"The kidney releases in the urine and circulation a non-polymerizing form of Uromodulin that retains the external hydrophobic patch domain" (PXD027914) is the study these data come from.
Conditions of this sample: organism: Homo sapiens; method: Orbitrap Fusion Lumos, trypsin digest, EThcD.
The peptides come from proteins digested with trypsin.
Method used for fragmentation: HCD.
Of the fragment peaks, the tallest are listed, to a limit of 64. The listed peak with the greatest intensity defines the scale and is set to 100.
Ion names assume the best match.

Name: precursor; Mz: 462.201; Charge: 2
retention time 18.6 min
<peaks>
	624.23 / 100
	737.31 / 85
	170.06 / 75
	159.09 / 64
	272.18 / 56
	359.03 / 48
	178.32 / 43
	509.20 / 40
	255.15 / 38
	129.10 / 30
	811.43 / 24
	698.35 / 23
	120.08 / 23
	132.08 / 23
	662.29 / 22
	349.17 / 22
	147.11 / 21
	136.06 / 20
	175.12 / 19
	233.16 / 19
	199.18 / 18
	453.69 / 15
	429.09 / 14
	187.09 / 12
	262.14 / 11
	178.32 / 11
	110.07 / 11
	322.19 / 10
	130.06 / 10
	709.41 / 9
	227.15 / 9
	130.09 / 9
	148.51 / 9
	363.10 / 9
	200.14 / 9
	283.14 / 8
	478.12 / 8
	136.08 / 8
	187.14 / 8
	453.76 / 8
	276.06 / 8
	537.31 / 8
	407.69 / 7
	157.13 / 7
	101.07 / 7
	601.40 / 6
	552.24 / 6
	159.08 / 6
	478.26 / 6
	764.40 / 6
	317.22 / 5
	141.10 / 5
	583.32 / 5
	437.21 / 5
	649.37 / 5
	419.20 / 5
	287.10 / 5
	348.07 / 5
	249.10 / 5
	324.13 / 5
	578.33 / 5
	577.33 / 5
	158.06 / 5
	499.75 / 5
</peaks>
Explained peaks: 147.11 -> y1 | 262.14 -> y2 | 349.17 -> y3 | 509.20 -> y4 | 624.23 -> y5 | 737.31 -> y6 | 129.10 -> y1-H2O | 130.09 -> y1-NH3 | 272.18 -> a2 | 453.69 -> prec-NH3 2+ | 363.10 -> DC[Carbamidomethyl]S internal | 478.12 -> DC[Carbamidomethyl]SD internal | 159.09 -> imm(W)
Candidate peptides:
  WIDC[Carbamidomethyl]SDK - 0.99
Modified residues: carbamidomethylation on C4; Calculated mass: 922.3855 Da; Share of listed intensity explained: 41%; Bond coverage: 6 of 6